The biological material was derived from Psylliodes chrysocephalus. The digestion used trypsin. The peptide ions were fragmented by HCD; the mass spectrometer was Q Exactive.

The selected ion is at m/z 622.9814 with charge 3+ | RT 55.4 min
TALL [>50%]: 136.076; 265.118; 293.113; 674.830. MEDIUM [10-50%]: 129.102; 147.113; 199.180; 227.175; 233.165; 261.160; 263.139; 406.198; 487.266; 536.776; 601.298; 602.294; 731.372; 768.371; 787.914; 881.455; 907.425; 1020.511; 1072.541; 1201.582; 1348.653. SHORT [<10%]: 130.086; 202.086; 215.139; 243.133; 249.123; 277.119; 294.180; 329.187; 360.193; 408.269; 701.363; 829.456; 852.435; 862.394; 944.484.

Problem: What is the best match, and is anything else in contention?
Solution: YEIIFEGADKVDGPWK (confidence 99%)

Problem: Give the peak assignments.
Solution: 147.113 y1, 487.266 y4, 602.294 y5, 701.363 y6, 829.456 y7, 944.484 y8, 1072.541 y10, 536.776 y10++, 1201.582 y11, 601.298 y11++, 1348.653 y12, 674.830 y12++, 731.372 y13++, 787.914 y14++, 852.435 y15++, 293.113 b2, 406.198 b3, 129.102 y1-H2O, 130.086 y1-NH3, 265.118 a2, 199.180 int II-CO, 215.139 int EI-CO, 227.175 int II, 233.165 int IF-CO, 243.133 int EI, 249.123 int FE-CO, 261.160 int IF, 277.119 int FE, 136.076 immonium Y